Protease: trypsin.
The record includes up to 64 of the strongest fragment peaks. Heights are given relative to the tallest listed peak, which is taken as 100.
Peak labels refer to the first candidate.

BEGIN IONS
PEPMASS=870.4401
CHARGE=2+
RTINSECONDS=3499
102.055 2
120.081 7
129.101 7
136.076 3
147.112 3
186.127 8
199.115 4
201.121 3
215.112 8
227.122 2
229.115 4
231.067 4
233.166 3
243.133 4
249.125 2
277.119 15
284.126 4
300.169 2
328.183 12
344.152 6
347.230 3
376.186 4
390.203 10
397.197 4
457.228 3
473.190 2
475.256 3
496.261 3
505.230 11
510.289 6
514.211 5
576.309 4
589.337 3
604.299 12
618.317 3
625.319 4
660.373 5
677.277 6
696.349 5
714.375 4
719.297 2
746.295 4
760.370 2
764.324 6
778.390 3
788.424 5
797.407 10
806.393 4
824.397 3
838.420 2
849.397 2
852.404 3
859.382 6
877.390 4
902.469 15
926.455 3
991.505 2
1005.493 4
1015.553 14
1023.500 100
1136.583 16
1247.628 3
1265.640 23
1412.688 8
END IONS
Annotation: 147.11: y1 +K; 347.23: y3 +SI; 510.29: y4 +Y; 696.35: y6 +GE; 797.41: y7 +T; 926.46: y8 +E; 1023.50: y9 +P; 1136.58: y10 +I; 1265.64: y11 +E; 1412.69: y12 +F; 328.18: b3 +VDI; 475.26: b4 +F; 604.30: b5 +E; 129.10: y1-H2O; 390.20: y7-H2O++; 1005.49: y9-H2O; 1247.63: y11-H2O; 243.13: int(EI); 249.13: int(FE-CO); 277.12: int(FE); 376.19: int(DIF); 505.23: int(DIFE); 514.21: int(PETGE); 677.28: int(PETGEY); 102.06: immonium E; 120.08: immonium F; 136.08: immonium Y
Best hit: VDIFEIPETGEYSIK - very strong, 99%
Mods: none | Formula: C80H122N16O27 | Precursor error: -0.5 ppm | Intensity explained: 64% | Precursor neutral mass: 1738.866 Da
Probable co-eluting peptide: DDLESYLNQAVEVSR/2 at m/z 869.42, with 473.19: b4; 788.42: y7; 902.47: y8; 1015.55: y9